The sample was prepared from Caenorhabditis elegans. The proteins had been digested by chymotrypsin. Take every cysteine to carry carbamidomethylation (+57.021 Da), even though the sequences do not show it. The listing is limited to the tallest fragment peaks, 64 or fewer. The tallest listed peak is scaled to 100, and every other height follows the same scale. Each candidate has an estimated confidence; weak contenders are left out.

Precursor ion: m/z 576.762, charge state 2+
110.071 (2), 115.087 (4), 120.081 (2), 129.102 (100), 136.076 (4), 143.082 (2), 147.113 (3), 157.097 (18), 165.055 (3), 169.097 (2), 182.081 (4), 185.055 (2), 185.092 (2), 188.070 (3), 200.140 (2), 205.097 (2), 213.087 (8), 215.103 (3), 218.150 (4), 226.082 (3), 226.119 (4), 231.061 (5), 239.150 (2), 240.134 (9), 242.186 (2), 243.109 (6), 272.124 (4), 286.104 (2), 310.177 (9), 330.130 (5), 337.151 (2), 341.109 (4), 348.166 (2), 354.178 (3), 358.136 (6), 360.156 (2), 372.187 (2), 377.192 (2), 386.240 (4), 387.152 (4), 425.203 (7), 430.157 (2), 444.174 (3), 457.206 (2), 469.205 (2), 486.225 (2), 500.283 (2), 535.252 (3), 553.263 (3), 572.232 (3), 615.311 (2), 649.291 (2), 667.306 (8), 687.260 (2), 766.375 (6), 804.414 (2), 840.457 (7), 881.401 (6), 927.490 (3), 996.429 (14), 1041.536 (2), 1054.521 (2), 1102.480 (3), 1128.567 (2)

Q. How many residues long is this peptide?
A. 10 residues.

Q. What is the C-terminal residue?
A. Tyrosine, i.e. Y.

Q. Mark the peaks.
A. 182.081 (y1) | 310.177 (y2) | 425.203 (y3) | 553.263 (y4) | 667.306 (y5) | 766.375 (y6) | 881.401 (y7) | 996.429 (y8) | 157.097 (b2) | 272.124 (b3) | 387.152 (b4) | 486.225 (b5) | 535.252 (y4-H2O) | 649.291 (y5-H2O) | 129.102 (a2) | 215.103 (int(VD)) | 231.061 (int(DD)) | 243.109 (int(NQ)) | 330.130 (int(VDD)) | 358.136 (int(NQD)) | 372.187 (int(QDK)) | 444.174 (int(DDVN)) | 457.206 (int(DVNQ)) | 136.076 (Imm-Y)

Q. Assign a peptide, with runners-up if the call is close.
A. GVDDVNQDKY
How sure: 99%
Could also be: nothing close